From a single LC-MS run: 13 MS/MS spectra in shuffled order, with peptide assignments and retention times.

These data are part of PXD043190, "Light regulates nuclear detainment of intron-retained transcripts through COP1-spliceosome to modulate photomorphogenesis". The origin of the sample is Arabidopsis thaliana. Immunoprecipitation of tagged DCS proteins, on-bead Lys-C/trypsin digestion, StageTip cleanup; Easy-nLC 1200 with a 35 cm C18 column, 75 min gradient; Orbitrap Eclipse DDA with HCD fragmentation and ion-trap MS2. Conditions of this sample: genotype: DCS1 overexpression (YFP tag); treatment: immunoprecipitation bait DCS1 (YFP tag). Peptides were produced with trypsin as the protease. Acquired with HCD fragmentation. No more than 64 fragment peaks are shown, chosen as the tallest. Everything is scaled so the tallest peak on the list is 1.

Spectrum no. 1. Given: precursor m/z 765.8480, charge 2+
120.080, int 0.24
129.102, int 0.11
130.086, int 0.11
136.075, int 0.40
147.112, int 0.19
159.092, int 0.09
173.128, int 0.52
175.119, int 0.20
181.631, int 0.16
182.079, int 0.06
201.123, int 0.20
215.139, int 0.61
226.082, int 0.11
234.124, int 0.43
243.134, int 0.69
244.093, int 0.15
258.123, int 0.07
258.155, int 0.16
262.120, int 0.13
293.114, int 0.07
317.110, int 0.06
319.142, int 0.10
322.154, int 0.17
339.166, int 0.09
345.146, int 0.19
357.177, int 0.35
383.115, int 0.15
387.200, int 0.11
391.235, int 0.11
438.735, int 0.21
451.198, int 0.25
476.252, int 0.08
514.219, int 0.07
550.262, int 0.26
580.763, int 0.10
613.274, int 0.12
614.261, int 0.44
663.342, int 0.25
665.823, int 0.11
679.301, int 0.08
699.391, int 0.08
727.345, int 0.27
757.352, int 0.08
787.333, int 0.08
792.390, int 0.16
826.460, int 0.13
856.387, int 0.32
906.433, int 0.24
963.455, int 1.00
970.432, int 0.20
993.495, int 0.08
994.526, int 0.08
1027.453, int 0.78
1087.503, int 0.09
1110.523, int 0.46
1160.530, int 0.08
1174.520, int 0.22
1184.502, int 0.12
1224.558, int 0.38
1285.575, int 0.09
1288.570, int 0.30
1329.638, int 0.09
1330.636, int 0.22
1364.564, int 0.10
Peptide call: LENFGNELYEM(ox)R
Confidence: 99%
Peak assignments: y8-CH4SO+ (963.46), y8+ (1027.45), b2+ (243.13), a2+ (215.14), y9-CH4SO+ (1110.52), y4+ (614.26), internal NF-CO (234.12), immonium Y (136.08), y10-CH4SO+ (1224.56), b3+ (357.18), y6+ (856.39), y10+ (1288.57), y5+ (727.35), y4-CH4SO+ (550.26), y5-CH4SO+ (663.34), y3+ (451.20), y7-CH4SO+ (906.43), immonium F (120.08), y9+ (1174.52), y1+ (175.12), y7+ (970.43), y2+ (322.15), y6-CH4SO+ (792.39), y2-CH4SO+ (258.16), internal EN (244.09), internal NF (262.12), y3-CH4SO+ (387.20), internal EN-H2O (226.08), internal NFG (319.14), b3-H2O+ (339.17), b7-NH3+ (787.33), internal YE (293.11)
Recorded at 69.0 min

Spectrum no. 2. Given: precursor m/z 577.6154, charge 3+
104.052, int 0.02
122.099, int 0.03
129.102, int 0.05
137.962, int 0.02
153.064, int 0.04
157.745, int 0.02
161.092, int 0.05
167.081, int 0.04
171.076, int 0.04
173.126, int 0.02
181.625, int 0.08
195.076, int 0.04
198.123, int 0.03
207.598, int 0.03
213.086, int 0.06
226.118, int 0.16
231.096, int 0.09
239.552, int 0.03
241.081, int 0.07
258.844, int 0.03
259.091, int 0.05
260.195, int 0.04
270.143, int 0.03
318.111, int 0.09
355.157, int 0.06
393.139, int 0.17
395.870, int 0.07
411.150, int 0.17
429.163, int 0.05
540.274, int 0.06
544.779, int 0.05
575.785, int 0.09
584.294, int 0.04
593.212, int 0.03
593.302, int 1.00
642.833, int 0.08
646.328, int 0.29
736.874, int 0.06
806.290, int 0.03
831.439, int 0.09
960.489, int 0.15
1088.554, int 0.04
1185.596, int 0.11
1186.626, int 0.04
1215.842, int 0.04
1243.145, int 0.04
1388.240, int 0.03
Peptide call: EESTVPQEGKPSWTR
Confidence: 99%
Peak assignments: y10++ (593.30), y5+ (646.33), internal PQ (226.12), y8+ (960.49), y10+ (1185.60), y7+ (831.44), a2+ (231.10), y11++ (642.83), b2-H2O+ (241.08), y13++ (736.87), internal PQE (355.16), internal PQEGK (540.27), y9++ (544.78), b4-H2O+ (429.16), b2+ (259.09), y9+ (1088.55), y10-H2O++ (584.29), internal PQ-CO (198.12)
Recorded at 38.4 min

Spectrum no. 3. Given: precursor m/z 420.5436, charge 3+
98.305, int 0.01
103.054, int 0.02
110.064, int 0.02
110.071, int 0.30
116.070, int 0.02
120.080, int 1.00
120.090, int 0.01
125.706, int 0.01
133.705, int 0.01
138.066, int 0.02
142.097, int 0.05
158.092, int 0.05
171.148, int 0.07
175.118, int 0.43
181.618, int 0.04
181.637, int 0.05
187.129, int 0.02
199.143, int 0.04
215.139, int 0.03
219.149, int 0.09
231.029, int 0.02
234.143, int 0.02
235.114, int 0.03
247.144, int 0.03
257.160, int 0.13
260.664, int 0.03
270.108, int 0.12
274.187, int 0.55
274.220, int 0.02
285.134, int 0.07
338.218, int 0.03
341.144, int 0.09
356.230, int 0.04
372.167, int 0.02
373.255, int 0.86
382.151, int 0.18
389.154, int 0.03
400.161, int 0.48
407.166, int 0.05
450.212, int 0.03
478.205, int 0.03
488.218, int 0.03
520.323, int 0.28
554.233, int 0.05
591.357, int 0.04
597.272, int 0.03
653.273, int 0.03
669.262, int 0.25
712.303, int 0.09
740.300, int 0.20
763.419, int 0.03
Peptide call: DFHPGDAFVVR
Confidence: 99%
Peak assignments: immonium F (120.08), y3+ (373.26), y2+ (274.19), b3+ (400.16), y1+ (175.12), immonium H (110.07), y4+ (520.32), b6+ (669.26), b7+ (740.30), b3-H2O+ (382.15), y2-NH3+ (257.16), internal PGD (270.11), internal FV-CO (219.15), internal PGDA (341.14), a7+ (712.30), internal VV-CO (171.15), internal FH (285.13), b5+ (554.23), internal HPGD (407.17), y1-NH3+ (158.09), y3-NH3+ (356.23), internal VV (199.14), y5+ (591.36), y7+ (763.42), internal FV (247.14), y4++ (260.66), a3+ (372.17), y3++ (187.13)
Recorded at 67.4 min

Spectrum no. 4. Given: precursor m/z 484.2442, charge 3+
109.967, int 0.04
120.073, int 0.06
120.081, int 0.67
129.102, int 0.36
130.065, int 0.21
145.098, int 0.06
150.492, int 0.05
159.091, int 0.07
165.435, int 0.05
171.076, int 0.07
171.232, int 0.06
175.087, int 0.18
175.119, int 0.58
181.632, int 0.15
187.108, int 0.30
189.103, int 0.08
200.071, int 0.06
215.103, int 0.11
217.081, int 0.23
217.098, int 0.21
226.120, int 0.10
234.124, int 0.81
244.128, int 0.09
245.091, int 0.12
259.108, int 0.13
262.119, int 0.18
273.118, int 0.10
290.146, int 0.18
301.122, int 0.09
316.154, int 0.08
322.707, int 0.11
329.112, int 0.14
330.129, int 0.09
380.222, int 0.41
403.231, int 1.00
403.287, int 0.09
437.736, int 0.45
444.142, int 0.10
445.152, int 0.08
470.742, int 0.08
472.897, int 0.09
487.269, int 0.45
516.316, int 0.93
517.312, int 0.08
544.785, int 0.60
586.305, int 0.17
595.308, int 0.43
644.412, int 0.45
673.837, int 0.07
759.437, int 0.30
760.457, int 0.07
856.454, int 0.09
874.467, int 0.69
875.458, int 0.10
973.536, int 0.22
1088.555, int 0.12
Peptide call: NFTDVDDKIIDR
Confidence: 99%
Peak assignments: y3+ (403.23), y4+ (516.32), a2+ (234.12), y7+ (874.47), immonium F (120.08), y9++ (544.79), y1+ (175.12), y8++ (487.27), y5+ (644.41), y7++ (437.74), y10++ (595.31), y6++ (380.22), y6+ (759.44), internal DV-CO (187.11), internal TD (217.08), y8+ (973.54), y2+ (290.15), b2+ (262.12), y10-H2O++ (586.31), b2-NH3+ (245.09), y9+ (1088.56), y5++ (322.71), internal DV (215.10), y2-NH3+ (273.12), y7-H2O+ (856.45), internal DK (244.13), internal DVD (330.13)
Recorded at 61.4 min

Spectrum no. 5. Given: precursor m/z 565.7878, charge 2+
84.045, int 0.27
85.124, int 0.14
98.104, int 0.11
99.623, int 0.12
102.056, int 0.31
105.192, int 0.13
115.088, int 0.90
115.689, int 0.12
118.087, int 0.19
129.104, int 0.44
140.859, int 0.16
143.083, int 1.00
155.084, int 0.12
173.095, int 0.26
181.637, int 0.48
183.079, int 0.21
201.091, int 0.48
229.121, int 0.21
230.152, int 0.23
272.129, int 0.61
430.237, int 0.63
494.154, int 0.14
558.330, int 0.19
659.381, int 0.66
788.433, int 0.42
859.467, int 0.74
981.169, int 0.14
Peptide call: AAEAETKPSQV
Confidence: 99%
Peak assignments: b2+ (143.08), a2+ (115.09), y8+ (859.47), y6+ (659.38), y4+ (430.24), b3+ (272.13), internal AE (201.09), y7+ (788.43), immonium E (102.06), immonium E-H2O (84.05), internal AE-CO (173.10), internal TK (230.15), y2-NH3+ (229.12), internal AE-H2O (183.08), y1+ (118.09), y5+ (558.33)
Recorded at 18.9 min

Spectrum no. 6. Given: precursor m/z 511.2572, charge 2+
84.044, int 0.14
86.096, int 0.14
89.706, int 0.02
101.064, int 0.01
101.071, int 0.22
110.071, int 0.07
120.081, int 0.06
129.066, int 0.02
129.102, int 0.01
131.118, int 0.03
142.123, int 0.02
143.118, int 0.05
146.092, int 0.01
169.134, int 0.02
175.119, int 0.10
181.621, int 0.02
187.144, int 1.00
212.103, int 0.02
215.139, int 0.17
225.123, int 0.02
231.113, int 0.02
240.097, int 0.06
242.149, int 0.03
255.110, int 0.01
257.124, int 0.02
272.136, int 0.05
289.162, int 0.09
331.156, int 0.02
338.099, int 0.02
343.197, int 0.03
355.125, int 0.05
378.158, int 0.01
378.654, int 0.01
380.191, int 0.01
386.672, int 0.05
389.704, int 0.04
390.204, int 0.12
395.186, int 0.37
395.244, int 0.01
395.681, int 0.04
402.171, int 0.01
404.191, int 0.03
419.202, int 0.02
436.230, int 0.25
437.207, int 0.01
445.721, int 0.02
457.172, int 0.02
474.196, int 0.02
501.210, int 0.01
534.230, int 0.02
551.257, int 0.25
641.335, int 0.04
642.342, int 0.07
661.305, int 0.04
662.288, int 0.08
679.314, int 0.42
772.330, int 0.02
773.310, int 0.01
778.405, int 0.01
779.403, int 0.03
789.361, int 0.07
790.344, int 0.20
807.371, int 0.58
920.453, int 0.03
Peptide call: TLQQDFNR
Confidence: 99%
Peak assignments: a2+ (187.14), y6+ (807.37), y5+ (679.31), y6-H2O++ (395.19), y3+ (436.23), y4+ (551.26), immonium Q (101.07), y6-NH3+ (790.34), b2+ (215.14), immonium L/I (86.10), immonium Q-NH3 (84.04), y1+ (175.12), y2+ (289.16), y5-NH3+ (662.29), y6-H2O+ (789.36), immonium F (120.08), y2-NH3+ (272.14), y6-NH3++ (395.68), y5-H2O+ (661.31), internal LQ (242.15), y7+ (920.45), y6++ (404.19), b3+ (343.20), y4-NH3+ (534.23), y3-NH3+ (419.20), internal QQ (257.12), y5-H2O++ (331.16)
Recorded at 31.1 min

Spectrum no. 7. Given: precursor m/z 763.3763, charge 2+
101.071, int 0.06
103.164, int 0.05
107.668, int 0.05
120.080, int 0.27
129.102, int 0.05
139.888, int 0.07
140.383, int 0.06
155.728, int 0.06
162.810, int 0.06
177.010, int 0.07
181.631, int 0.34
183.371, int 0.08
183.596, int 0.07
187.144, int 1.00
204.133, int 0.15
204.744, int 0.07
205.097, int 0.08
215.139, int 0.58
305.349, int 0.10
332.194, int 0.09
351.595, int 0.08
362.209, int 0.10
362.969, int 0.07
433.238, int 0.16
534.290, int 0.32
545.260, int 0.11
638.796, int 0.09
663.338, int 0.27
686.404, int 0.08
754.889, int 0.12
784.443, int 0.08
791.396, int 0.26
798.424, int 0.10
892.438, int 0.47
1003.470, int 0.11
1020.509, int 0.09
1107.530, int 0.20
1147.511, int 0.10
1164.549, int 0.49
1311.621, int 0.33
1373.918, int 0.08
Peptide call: TLFGSQTQETTQGK
Confidence: 99%
Peak assignments: a2+ (187.14), b2+ (215.14), y11+ (1164.55), y8+ (892.44), y12+ (1311.62), y5+ (534.29), immonium F (120.08), y6+ (663.34), y7+ (791.40), y10+ (1107.53), y4+ (433.24), y2+ (204.13), y10-H2O++ (545.26), y9-NH3+ (1003.47), b3+ (362.21), y11-NH3+ (1147.51), y9+ (1020.51), y3+ (332.19), internal FG (205.10), immonium Q (101.07), y1-H2O+ (129.10)
Recorded at 38.3 min

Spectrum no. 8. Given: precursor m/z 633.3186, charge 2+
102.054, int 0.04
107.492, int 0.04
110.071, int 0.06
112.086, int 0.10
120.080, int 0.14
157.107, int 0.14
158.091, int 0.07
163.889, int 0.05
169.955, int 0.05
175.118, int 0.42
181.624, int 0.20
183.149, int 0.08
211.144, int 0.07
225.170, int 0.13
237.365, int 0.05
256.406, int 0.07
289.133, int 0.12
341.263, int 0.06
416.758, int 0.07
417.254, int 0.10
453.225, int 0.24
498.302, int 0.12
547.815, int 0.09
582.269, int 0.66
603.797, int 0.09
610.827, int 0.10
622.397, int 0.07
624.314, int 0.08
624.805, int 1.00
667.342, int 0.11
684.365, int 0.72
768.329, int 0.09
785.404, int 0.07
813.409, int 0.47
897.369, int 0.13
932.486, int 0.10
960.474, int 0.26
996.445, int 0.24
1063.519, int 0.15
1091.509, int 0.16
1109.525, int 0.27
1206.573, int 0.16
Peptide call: RIVEADEFMR
Confidence: 99%
Peak assignments: parent-NH3++ (624.81), b6+ (684.37), y4+ (582.27), b7+ (813.41), y1+ (175.12), y9+ (1109.53), b8+ (960.47), y3+ (453.23), y8+ (996.45), b9+ (1091.51), a9+ (1063.52), immonium F (120.08), y1-H2O+ (157.11), y7+ (897.37), y2-NH3+ (289.13), b4+ (498.30), b6-NH3+ (667.34), immonium R-NH3 (112.09), a8+ (932.49), y6+ (768.33), parent-H2O++ (624.31), y1-NH3+ (158.09), a3+ (341.26), immonium E (102.05)
Recorded at 52.3 min

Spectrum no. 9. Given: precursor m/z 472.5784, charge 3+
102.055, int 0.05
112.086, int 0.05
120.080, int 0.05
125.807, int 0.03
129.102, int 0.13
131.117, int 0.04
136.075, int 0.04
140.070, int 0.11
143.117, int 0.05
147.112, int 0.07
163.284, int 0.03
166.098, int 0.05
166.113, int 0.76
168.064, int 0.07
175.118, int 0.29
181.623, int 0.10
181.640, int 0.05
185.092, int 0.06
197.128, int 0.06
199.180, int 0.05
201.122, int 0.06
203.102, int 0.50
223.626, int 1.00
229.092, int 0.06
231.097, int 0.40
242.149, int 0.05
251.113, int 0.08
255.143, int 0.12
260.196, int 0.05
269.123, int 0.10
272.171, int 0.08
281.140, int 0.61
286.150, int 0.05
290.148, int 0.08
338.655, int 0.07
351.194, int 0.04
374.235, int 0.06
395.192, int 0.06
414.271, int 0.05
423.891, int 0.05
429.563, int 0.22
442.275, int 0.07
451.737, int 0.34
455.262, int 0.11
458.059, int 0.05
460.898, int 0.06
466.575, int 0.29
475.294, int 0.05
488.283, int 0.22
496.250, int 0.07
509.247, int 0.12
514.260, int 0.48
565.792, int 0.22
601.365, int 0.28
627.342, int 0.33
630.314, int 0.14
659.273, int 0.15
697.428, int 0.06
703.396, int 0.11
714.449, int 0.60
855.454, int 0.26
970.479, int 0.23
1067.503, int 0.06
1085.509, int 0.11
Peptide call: ERLDLLDDDRR
Confidence: 99%
Peak assignments: y3++ (223.63), y2++ (166.11), y4++ (281.14), b4+ (514.26), y7++ (451.74), b5+ (627.34), y1+ (175.12), parent-H2O+++ (466.58), b7+ (855.45), b8+ (970.48), y10+++ (429.56), y9++ (565.79), y5-NH3+ (659.27), y8++ (509.25), b9+ (1085.51), b2-NH3+ (269.12), b4-H2O+ (496.25), y5++ (338.66), y6++ (395.19), b9-H2O+ (1067.50), a1+ (102.06), b2+ (286.15), immonium R-NH3 (112.09)
Recorded at 43.7 min

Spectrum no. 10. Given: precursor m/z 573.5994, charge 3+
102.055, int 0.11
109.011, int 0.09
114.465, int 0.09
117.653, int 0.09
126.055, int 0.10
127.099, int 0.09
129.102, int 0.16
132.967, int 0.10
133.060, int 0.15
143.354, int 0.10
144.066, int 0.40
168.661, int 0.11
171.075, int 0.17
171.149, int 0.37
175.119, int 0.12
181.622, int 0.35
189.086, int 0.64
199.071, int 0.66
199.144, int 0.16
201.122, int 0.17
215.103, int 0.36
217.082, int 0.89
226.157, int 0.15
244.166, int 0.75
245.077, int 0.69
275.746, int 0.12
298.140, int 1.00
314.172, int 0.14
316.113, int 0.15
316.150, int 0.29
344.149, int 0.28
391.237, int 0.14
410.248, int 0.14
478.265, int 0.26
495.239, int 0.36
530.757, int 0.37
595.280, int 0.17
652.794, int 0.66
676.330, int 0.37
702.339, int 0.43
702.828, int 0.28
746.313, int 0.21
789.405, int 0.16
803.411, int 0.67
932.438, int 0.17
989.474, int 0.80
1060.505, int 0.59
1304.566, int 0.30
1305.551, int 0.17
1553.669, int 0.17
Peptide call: DTVVDEAGETSHSFPK
Confidence: 99%
Peak assignments: b3-H2O+ (298.14), b2+ (217.08), y9+ (989.47), y2+ (244.17), internal DE (245.08), y7+ (803.41), b2-H2O+ (199.07), y12++ (652.79), a2+ (189.09), y10+ (1060.51), y13++ (702.34), y10++ (530.76), internal VV-CO (171.15), internal VD (215.10), y9++ (495.24), y12+ (1304.57), b3+ (316.15), y4+ (478.27), y11++ (595.28), y8+ (932.44), internal TV (201.12), internal VV (199.14), y1-H2O+ (129.10), y2-H2O+ (226.16), internal DEA (316.11), y3+ (391.24), internal VVD (314.17), immonium E (102.06)
Recorded at 54.5 min

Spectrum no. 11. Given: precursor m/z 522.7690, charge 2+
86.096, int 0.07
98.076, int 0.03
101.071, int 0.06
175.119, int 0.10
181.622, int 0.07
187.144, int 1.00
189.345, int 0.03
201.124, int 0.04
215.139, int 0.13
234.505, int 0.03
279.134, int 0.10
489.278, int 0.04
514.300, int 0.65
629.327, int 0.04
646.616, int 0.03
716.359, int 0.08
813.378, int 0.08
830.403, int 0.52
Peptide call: TINSDPLER
Confidence: 99%
Peak assignments: a2+ (187.14), y4+ (514.30), y7+ (830.40), b2+ (215.14), y1+ (175.12), y7-NH3+ (813.38), y6+ (716.36), immonium L/I (86.10), y5+ (629.33)
Recorded at 36.5 min

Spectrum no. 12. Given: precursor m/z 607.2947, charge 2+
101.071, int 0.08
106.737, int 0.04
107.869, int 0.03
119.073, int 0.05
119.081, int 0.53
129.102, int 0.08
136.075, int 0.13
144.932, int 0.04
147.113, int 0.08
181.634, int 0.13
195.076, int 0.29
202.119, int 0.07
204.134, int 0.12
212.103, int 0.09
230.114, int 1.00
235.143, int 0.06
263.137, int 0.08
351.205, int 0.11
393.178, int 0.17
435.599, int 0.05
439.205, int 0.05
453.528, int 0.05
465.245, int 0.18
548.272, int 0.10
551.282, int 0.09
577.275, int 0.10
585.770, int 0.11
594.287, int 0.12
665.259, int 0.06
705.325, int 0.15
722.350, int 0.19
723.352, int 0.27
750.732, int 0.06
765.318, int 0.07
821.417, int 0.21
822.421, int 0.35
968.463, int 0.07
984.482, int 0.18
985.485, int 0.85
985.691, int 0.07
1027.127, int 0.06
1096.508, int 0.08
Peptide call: TQYVQENFGK
Confidence: 99%
Peak assignments: b2+ (230.11), y7+ (821.42), y6+ (722.35), y4+ (465.25), y8+ (984.48), b3+ (393.18), y6-NH3+ (705.33), immonium Y (136.08), y5+ (594.29), y2+ (204.13), y3+ (351.21), b2-H2O+ (212.10), y1-H2O+ (129.10), immonium Q (101.07), y1+ (147.11), a2+ (202.12)
Recorded at 39.3 min

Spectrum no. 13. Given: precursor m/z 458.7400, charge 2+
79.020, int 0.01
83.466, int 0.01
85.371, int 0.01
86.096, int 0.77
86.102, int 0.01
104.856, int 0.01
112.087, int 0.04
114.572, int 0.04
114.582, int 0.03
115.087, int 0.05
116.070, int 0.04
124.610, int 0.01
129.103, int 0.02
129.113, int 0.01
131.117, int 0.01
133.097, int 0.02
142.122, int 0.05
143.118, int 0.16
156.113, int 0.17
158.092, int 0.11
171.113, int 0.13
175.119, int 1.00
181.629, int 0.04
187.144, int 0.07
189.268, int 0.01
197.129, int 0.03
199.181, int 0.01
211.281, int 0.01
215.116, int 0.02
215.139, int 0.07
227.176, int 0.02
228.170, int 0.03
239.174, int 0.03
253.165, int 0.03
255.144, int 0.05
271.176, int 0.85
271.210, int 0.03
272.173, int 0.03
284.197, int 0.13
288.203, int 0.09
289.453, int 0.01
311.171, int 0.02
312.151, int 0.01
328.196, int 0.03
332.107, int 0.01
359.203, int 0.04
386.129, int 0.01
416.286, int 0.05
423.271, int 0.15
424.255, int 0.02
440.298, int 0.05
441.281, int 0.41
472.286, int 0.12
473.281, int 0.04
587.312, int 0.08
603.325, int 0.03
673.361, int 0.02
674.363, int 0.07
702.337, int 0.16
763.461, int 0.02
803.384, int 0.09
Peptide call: LTDDISPR
Confidence: 99%
Peak assignments: y1+ (175.12), immonium L/I (86.10), y6+ (702.34), y4+ (472.29), y1-NH3+ (158.09), y7+ (803.38), y5+ (587.31), a2+ (187.14), b2+ (215.14), y2-NH3+ (255.14), immonium R-NH3 (112.09), y3+ (359.20), b2-H2O+ (197.13), y2+ (272.17), internal TDD (332.11), b3-H2O+ (312.15), immonium R (129.11)
Recorded at 29.9 min